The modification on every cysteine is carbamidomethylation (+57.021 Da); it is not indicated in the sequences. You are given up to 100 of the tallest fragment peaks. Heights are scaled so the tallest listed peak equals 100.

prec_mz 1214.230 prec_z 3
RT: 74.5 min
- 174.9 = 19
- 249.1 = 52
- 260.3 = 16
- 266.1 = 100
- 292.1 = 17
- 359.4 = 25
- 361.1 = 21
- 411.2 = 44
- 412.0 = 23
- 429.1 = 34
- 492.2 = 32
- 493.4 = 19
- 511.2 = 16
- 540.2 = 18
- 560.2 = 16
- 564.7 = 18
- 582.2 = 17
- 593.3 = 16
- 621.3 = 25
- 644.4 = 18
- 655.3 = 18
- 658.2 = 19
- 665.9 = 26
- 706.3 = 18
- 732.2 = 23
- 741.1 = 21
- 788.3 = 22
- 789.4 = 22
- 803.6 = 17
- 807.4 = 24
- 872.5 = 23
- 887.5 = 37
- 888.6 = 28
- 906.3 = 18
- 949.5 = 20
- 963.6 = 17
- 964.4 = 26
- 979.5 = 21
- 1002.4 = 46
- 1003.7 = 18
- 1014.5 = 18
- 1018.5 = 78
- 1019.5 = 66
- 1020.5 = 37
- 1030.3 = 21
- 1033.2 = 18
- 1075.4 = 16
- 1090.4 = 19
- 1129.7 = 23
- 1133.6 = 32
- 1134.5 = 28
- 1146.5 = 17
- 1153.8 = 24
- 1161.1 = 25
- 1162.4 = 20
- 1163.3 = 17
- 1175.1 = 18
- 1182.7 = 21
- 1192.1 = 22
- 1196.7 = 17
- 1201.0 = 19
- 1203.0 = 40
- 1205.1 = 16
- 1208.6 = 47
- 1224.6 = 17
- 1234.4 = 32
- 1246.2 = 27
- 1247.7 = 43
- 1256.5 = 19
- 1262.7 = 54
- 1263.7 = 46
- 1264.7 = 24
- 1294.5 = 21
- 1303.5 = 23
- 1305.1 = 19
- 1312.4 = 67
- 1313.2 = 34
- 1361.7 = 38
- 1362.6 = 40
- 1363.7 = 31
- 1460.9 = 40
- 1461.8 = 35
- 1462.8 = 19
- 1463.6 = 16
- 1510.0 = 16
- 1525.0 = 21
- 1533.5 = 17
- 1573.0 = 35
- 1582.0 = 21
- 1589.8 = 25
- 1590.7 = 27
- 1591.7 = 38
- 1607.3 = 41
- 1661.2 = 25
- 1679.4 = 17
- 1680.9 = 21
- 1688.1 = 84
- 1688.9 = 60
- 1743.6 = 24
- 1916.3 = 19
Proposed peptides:
- HQYYNQEWTLWDRFEVQGLQPN(deam)GEEMTLK, probability 0.35
- HQYYNQ(deam)EWTLWDRFEVQGLQPNGEEMTLK, probability 0.15
- HQYYNQEWTLWDRFEVQ(deam)GLQPNGEEMTLK, probability 0.10
- HQYYNQEWTLWDRFEVQGLQPNGEEMTLK isolated at M+1, probability 0.10
Peaks accounted for under the best match:
260.3 → y(2)+
361.1 → y(3)+
492.2 → y(4)+
621.3 → y(5)+
807.4 → y(7)+
1525.0 → y(25)++
1688.1 → y(27)++
266.1 → b(2)+
429.1 → b(3)+
706.3 → b(5)+
963.6 → b(7)+
1162.4 → b(17)++
1247.7 → b(19)++
789.4 → y(7)-H2O+
1679.4 → y(27)-H2O++
249.1 → b(2)-NH3+
411.2 → b(3)-H2O+

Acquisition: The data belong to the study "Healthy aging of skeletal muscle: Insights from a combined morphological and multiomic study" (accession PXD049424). Sample species: Homo sapiens. Recorded for this sample: material: skeletal muscle biopsy; clinical group: healthy (no neuromuscular disorder); extract: whole tissue protein lysate, tryptic digest. Proteolysis: trypsin. Fragmentation: HCD; instrument: Orbitrap Fusion Lumos. Expect fragment mass errors of up to 0.5 m/z.